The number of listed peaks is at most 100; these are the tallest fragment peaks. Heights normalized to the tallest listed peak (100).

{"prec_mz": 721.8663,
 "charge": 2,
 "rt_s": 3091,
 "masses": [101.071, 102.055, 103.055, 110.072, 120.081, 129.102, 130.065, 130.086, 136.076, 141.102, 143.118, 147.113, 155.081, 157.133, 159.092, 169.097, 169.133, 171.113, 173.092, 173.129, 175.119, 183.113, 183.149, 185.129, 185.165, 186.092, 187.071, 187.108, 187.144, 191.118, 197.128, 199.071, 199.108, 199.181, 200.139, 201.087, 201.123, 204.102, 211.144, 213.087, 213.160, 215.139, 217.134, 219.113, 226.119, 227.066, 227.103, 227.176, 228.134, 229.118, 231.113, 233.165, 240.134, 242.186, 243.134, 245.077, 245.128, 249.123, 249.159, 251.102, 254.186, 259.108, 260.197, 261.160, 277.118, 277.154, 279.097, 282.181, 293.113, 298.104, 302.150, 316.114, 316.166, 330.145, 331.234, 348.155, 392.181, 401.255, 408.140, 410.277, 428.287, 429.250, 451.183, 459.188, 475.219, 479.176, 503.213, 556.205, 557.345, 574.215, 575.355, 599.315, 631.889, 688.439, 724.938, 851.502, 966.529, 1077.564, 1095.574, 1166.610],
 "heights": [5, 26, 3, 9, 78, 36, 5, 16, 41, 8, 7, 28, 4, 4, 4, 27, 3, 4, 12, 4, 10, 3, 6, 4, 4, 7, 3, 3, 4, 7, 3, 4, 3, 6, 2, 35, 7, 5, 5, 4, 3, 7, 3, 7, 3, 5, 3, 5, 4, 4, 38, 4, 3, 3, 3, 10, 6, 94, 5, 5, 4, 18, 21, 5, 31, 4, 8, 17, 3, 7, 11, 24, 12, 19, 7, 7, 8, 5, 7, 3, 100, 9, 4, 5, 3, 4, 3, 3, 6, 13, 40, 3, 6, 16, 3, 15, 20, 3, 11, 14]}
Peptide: EFAEDYIFPAIK, probability 99%
Theoretical neutral mass: 1441.7129 Da | Error: +3.5 ppm | Explained intensity: 78% | Cleavages seen: 10 of 11 | Protein match: Argininosuccinate synthase (argG, O27322) | Location: 71-82 | Measured neutral mass: 1441.718 Da
Interpreted peaks: 428.287: y4+, 249.123: a2+, 120.081: immonium F, 136.076: immonium Y, 575.355: y5+, 129.102: y1-H2O+, 201.087: int AE, 277.118: b2+, 147.113: y1+, 169.097: int PA, 102.055: a1+, 316.114: int AED, 260.197: y2+, 966.529: y8+, 330.145: b3-H2O+, 259.108: b2-H2O+, 282.181: int PAI, 688.439: y6+, 130.086: y1-NH3+, 851.502: y7+, 1166.610: y10+, 574.215: b5-H2O+, 316.166: int FPA, 173.092: int AE-CO, 1095.574: y9+, 245.077: int ED, 429.250: int IFPA, 279.097: int DY, 392.181: int DYI, 141.102: int PA-CO, 331.234: y3+, 408.140: int EDY, 298.104: int AED-H2O, 348.155: b3+, 191.118: int FA-CO, 219.113: int FA, 245.128: int FP, 249.159: int YI-CO, 459.188: b4-H2O+, 251.102: int DY-CO, 261.160: int IF, 227.066: int ED-H2O, 277.154: int YI, 157.133: int AI-CO, 479.176: int AEDY, 185.129: int AI, 233.165: int IF-CO, 242.186: y2-H2O+, 217.134: int FP-CO, 1077.564: y9-H2O+, 410.277: y4-H2O+

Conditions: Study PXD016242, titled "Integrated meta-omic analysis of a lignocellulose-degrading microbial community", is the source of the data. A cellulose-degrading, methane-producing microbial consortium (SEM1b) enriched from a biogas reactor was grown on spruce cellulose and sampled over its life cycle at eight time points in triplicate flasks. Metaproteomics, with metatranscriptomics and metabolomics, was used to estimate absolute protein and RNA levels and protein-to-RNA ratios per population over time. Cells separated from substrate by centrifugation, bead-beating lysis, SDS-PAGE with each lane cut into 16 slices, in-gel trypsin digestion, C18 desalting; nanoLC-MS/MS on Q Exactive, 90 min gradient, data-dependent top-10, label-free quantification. Conditions of this sample: organism: SEM1b microbial consortium (Ruminiclostridium thermocellum, Coprothermobacter proteolyticus, Methanothermobacter thermautotrophicus and others); material: cells from culture; medium: spruce cellulose medium; time: 23 h. The proteins were cleaved with trypsin. Mass spectrometer: Q Exactive. Fragmentation method: HCD.